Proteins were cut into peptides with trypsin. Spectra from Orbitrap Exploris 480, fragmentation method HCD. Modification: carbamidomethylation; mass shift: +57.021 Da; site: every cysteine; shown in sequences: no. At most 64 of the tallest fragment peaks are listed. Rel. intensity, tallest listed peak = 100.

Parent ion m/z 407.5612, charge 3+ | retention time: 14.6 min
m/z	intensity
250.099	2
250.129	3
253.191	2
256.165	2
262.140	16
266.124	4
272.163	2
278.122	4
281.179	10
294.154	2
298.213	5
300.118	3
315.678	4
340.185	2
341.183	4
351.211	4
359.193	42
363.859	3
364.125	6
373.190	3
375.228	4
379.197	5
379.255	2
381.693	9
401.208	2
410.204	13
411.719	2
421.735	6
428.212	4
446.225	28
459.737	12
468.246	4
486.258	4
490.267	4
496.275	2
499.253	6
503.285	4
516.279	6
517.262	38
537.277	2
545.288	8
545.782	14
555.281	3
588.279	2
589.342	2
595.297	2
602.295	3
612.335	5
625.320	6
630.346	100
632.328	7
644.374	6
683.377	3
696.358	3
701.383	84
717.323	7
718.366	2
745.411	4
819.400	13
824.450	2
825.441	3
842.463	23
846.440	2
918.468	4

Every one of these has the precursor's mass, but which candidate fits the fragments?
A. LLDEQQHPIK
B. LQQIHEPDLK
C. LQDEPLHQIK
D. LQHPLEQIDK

D (LQHPLEQIDK).

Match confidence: 0.99
Annotation: 262.140 = y(2); 375.228 = y(3); 503.285 = y(4); 632.328 = y(5); 745.411 = y(6); 842.463 = y(7); 421.735 = y(7)++; 490.267 = y(8)++; 589.342 = b(5); 846.440 = b(7); 486.258 = y(4)-NH3; 824.450 = y(7)-H2O; 825.441 = y(7)-NH3; 545.288 = y(9)-H2O++; 545.782 = y(9)-NH3++; 351.211 = a(3)
Likely co-fragmented peptide: IALASPDK [z=2] - 298.213 = b(3); 359.193 = y(3); 446.225 = y(4); 517.262 = y(5); 630.346 = y(6); 701.383 = y(7)